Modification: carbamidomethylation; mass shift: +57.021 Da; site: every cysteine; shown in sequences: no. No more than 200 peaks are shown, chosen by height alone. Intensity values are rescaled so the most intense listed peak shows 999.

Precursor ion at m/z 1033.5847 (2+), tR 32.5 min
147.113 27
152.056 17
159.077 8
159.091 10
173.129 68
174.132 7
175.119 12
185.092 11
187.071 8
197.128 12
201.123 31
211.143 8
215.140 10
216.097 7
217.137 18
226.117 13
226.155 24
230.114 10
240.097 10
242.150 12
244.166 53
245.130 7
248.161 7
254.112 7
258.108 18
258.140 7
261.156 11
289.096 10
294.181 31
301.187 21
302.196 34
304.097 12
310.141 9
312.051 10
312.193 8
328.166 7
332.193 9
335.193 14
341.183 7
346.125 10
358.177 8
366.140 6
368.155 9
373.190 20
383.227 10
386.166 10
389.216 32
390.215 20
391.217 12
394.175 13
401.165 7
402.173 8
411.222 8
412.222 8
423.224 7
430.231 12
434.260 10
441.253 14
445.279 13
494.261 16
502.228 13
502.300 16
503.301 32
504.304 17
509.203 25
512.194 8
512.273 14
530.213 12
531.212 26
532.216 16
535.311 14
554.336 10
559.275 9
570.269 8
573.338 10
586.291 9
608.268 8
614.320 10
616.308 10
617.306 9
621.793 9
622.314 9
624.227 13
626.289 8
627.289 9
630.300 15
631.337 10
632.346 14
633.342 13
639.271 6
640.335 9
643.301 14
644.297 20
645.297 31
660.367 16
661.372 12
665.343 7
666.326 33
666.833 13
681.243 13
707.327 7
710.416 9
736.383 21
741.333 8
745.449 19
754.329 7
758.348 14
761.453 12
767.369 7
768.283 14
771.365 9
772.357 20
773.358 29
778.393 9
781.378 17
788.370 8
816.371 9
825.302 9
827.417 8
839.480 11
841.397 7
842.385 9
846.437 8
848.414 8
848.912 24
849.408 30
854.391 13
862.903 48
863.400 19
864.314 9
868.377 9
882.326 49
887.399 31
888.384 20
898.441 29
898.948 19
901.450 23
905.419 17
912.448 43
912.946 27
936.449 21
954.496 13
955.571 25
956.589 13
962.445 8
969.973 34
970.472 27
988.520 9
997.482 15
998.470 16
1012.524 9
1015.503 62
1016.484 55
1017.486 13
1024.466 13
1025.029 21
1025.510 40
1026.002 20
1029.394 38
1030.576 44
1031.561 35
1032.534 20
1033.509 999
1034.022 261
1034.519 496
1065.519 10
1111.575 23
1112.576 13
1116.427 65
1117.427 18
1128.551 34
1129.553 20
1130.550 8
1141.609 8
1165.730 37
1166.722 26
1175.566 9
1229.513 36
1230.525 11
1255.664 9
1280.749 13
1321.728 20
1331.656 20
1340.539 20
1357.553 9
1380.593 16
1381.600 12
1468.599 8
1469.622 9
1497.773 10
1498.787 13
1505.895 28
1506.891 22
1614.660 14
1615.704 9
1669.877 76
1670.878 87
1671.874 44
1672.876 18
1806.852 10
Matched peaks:
147.113 → y1+
248.161 → y2+
335.193 → y3+
434.260 → y4+
535.311 → y5+
745.449 → y7+
955.571 → y9+
1165.730 → y11+
1280.749 → y12+
1505.895 → y14+
215.140 → b2+
901.450 → b8+
1111.575 → b10+
1321.728 → b12+
197.128 → b2-H2O+
328.166 → b3-H2O+
1112.576 → b10+ isotope
1506.891 → y14+ isotope
Potential peptides:
1. LTMNTPKDPLPLPITVSTK	0.90
PTMs: none | Molecular formula: C93H160N22O28S | Precursor mass error: +2.7 ppm | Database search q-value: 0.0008 | Neutral mass: 2065.155 Da | Order not shown by the fragments: L1-T2, M3-T5, P6-K7, P9-L10, P11-L12, P13-I14

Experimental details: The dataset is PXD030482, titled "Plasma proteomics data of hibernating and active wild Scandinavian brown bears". Organism(s): Ursus arctos arctos. The sample: material: blood plasma (EDTA); extract: 50K MWCO filter permeate. The protease here was trypsin. MS instrument: Q Exactive HF | fragmentation: HCD.